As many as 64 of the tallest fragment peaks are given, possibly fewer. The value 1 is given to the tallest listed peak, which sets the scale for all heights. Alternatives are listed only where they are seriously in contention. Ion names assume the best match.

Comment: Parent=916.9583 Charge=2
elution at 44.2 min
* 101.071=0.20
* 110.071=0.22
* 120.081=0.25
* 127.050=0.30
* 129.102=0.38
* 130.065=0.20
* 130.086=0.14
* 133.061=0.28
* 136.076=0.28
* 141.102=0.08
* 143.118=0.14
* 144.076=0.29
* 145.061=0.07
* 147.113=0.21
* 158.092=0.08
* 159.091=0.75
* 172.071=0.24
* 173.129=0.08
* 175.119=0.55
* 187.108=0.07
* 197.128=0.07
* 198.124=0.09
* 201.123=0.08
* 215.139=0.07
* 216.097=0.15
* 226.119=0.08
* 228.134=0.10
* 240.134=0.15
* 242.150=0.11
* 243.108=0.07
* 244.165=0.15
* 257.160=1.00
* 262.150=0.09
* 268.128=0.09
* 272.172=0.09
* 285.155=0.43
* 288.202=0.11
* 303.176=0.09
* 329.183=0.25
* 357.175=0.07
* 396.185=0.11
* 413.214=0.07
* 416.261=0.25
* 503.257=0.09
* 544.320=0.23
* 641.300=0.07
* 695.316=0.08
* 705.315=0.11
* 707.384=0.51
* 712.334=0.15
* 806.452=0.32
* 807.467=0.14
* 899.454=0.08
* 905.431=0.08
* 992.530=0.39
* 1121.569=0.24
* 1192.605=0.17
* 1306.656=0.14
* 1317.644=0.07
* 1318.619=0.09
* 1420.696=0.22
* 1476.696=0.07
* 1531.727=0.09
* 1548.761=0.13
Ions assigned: y1 +R 175.119, y2 +I 288.202, y4 +GA 416.261, y5 +Q 544.320, y6 +Y 707.384, y7 +V 806.452, y8 +W 992.530, y9 +E 1121.569, y10 +A 1192.605, y11 +N 1306.656, y12 +N 1420.696, y13 +Q 1548.761, b1 +(+57.02)-N 172.071, b2 +L 285.155, b3 +Q 413.214, b5 +NN 641.300, b6 +A 712.334, y1-NH3 158.092, y13-NH3 1531.727, b2-NH3 268.128, b3-NH3 396.185, b6-NH3 695.316, a1 144.076, a2 257.160, int(LQ) 242.150, int(QN) 243.108, immonium Q 101.071, immonium Y 136.076, immonium W 159.091
Candidates, best first:
* (+57.02)-NLQNNAEWVYQGAIR	80%
* another sequence or form	20%
Precursor neutral mass: 1831.902 Da

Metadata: Digest: trypsin. Acquisition was done on Q Exactive HF-X.